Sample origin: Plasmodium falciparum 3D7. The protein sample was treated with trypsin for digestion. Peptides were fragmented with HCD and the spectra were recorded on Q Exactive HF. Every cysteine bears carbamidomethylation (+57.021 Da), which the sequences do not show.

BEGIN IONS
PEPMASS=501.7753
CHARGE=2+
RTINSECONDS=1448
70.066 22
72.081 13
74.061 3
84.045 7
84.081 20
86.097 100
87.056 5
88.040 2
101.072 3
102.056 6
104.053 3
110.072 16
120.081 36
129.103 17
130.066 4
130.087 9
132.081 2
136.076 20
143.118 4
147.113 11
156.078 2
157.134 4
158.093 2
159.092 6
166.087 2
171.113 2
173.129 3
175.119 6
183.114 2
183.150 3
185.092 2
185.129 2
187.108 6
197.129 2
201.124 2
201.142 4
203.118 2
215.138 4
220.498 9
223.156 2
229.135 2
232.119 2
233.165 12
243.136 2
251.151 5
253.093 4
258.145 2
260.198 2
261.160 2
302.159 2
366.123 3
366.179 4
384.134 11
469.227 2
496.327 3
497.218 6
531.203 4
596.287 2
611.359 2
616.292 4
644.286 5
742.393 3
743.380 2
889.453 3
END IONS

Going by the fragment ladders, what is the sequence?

The neutral mass calculated from the precursor m/z 501.7753 and charge 2+ is 1001.536 Da.

The y series goes from the C-terminus, and its starting value is water plus a proton (19.018):
y1 147.113: +128.095 = K
y ion 496.327: +349.214 = residues not identified by this step
y ion 611.359: +115.032 = D
y ion 742.393: +131.034 = M
y ion 889.453: +147.060 = F
Step from the final y ion to the whole peptide (MH+): 113.09 = L/I

The b ions, taken from the N-terminus, build up from a proton (1.007):
b2 261.160: +260.153 = a gap (could be F + L/I, in either order)
b ion 644.286: +383.126 = residues not identified by this step
Remaining mass between the last b ion and MH+ - H2O: 340.25 = residues not identified by this step

From b 644.286, y 496.327 and the neutral mass: 137.06 = H
From b 644.286, y 147.113 and the neutral mass: 212.15 = a gap (could be L/I + V, in either order)

These steps get as far as LFMDH<212.15>K, leaving the gaps open. Mass does not tell L from I, so L stands for either.

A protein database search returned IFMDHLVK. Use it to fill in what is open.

212.15 = LV (calculated 212.152)
Calculated mass 1001.537 Da; observed 1001.536 Da.

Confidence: 0.99
Peak identities:
immonium V: 72.081
immonium K-NH3: 84.081
immonium L/I: 86.097
immonium D: 88.040
immonium M: 104.053
immonium H: 110.072
immonium F: 120.081
y1-H2O: 129.103
y1-NH3: 130.087
y1: 147.113
internal-HL-CO: 223.156
a2: 233.165
internal-HL: 251.151
internal-DH: 253.093
b2: 261.160
internal-DHL: 366.179
internal-MDH: 384.134
y4: 496.327
internal-MDHL: 497.218
internal-FMDH: 531.203
y5: 611.359
a5: 616.292
b5: 644.286
y6: 742.393
y7: 889.453